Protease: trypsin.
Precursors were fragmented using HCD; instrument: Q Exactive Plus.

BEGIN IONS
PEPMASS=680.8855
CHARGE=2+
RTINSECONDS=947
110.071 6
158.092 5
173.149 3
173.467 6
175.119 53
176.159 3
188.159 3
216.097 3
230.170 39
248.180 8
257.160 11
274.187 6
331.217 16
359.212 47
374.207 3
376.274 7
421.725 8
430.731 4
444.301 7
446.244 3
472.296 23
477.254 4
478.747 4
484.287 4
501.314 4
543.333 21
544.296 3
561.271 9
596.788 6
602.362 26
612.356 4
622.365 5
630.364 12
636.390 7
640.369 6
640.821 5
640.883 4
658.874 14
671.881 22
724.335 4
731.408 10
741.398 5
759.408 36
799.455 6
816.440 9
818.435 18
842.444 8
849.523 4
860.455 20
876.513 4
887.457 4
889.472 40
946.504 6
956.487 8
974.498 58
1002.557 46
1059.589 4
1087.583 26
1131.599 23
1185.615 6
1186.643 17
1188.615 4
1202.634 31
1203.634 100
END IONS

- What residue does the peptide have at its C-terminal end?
  Arginine [R].

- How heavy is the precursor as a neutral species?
  First m/z − 1.00728, then × 2: 1359.756 Da.

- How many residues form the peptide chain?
  Residue count: 10.

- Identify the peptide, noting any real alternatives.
  (tmt)-EIASETNIVR
Match probability: 99%

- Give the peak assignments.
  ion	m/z
y1-NH3+	158.092
y1+	175.119
internal TN	216.097
cleaved tag	230.170
y2-NH3+	257.160
y2+	274.187
a1+	331.217
b1+	359.212
a2+	444.301
b2+	472.296
y4-NH3+	484.287
y4+	501.314
b3+	543.333
y5+	602.362
b4-H2O+	612.356
b4+	630.364
prec-H2O++	671.881
y6+	731.408
b5-H2O+	741.398
b5+	759.408
y7+	818.435
b6-H2O+	842.444
b6+	860.455
y8+	889.472
a7+	946.504
b7-H2O+	956.487
b7+	974.498
y9+	1002.557
a8+	1059.589
b8+	1087.583
b9+	1186.643